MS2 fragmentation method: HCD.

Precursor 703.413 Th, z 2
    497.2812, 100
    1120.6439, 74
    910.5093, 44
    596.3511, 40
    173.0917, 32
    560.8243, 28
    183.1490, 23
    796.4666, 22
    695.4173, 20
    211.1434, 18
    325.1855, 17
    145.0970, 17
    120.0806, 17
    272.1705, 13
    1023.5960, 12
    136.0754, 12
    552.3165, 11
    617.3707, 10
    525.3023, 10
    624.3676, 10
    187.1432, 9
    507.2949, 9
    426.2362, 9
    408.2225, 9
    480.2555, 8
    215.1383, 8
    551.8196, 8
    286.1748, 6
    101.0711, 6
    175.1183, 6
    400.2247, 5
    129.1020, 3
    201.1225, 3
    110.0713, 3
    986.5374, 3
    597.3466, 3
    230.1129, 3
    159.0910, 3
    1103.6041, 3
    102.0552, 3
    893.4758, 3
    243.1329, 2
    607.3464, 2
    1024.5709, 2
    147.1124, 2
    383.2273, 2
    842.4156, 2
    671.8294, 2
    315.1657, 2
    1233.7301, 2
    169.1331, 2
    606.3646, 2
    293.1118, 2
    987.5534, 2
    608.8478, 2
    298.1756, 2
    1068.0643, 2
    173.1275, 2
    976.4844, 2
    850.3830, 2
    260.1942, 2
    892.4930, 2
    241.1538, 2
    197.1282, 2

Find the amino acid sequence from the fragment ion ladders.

Taking the precursor at m/z 703.413 with its charge of 2+, we get a neutral mass of 1404.811 Da.

y series, reading in from the C-terminus, initial value water plus a proton (19.018):
y1 175.1183: +156.1005 = R
y3 400.2247: +225.1064 = a gap that fits P + Q (order open)
y4 497.2812: +97.0565 = P
y5 596.3511: +99.0699 = V
y6 695.4173: +99.0662 = V
y7 796.4666: +101.0493 = T
y8 910.5093: +114.0427 = N
y9 1023.5960: +113.0867 = L/I
y10 1120.6439: +97.0479 = P
y11 1233.7301: +113.0862 = L/I
The gap from the last y ion to the whole peptide (MH+) is 172.09, which corresponds to a gap that fits A + T (order open)

b ions, from the N-terminus, starting at a proton (1.007):
b2 173.0917: +172.0844 = a gap that fits A + T (order open)
b3 286.1748: +113.0831 = L/I
b4 383.2273: +97.0525 = P

Sequence with mass gaps: {172.0844}LPLNTVVP{225.1064}R. L = Leu or Ile.

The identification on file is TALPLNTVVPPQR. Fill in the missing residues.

Gap 172.0844 -> TA (172.085)
Gap 225.1064 -> PQ (225.111)
The peptide's calculated mass is 1404.809 Da.

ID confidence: 99%
Ion assignments: 101.0711 (Imm-Q), 145.0970 (a2), 169.1331 (int(VP-CO)), 173.0917 (b2), 173.1275 (int(TV-CO)), 175.1183 (y1), 183.1490 (int(LP-CO)), 197.1282 (int(VP)), 201.1225 (int(TV)), 211.1434 (int(LP)), 286.1748 (b3), 315.1657 (int(NTV)), 325.1855 (int(PLN)), 383.2273 (b4), 400.2247 (y3), 426.2362 (int(PLNT)), 480.2555 (y4-NH3), 497.2812 (y4), 525.3023 (int(PLNTV)), 551.8196 (y10-H2O^2), 552.3165 (y10-NH3^2), 560.8243 (y10^2), 596.3511 (y5), 608.8478 (y11-NH3^2), 617.3707 (y11^2), 624.3676 (int(PLNTVV)), 695.4173 (y6), 796.4666 (y7), 892.4930 (y8-H2O), 893.4758 (y8-NH3), 910.5093 (y8), 1023.5960 (y9), 1120.6439 (y10), 1233.7301 (y11)